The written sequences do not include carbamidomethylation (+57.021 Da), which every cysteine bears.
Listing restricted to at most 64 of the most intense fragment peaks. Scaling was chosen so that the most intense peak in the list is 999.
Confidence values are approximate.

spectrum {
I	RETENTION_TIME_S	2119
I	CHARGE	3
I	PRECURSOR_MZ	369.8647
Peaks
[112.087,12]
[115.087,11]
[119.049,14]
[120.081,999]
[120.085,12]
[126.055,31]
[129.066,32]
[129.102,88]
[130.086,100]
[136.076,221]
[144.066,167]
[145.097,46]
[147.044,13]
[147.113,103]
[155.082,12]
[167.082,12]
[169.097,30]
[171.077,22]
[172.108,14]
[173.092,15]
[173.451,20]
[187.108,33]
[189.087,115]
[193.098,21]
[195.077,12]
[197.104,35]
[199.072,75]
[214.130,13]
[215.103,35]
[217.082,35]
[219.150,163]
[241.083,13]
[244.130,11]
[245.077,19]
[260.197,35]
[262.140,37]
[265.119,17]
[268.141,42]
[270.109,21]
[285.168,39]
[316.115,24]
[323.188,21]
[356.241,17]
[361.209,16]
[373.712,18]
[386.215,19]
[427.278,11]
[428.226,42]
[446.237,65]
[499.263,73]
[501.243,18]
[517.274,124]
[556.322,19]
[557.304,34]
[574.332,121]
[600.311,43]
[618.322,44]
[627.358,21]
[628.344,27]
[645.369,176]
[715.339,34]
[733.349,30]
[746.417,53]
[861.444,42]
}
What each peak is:
ion	m/z
imm(R-17)	112.087
imm(F)	120.081
internal-AG	129.066
y1-18	129.102
y1-17	130.086
internal-TA-28	145.097
y1	147.113
internal-TA-18	155.082
internal-TA	173.092
internal-VD-28	187.108
internal-DT-28	189.087
internal-DT-18	199.072
internal-GR	214.130
internal-VD	215.103
internal-DT	217.082
a2	219.150
y2-18	244.130
y2	262.140
internal-AGR	285.168
y6(2+)	323.188
y3	361.209
y7(2+)	373.712
internal-TAGR	386.215
internal-GRVD	428.226
y5-18	556.322
y5-17	557.304
y5	574.332
y6-18	627.358
y6-17	628.344
y6	645.369
y7	746.417
y8	861.444
Rank 1: FVDTAGRVDK
Reliability: 0.99
Mods: none | Formula: C48H78N14O16 | Theoretical neutral mass: 1106.5720 Da | Share of listed intensity explained: 67% | Backbone bonds with an ion: 7 of 9 | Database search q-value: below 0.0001 | Observed mass: 1106.572 Da

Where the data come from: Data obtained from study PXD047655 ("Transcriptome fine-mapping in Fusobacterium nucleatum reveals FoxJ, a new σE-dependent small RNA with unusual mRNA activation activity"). Sample source (organism): Fusobacterium nucleatum subsp. nucleatum ATCC 23726. Experimental condition: strain: ATCC 23726; material: cells; genome: NZ_CP028109.1. Proteolysis was carried out with trypsin. Spectra were acquired by HCD fragmentation; the instrument was Orbitrap Fusion.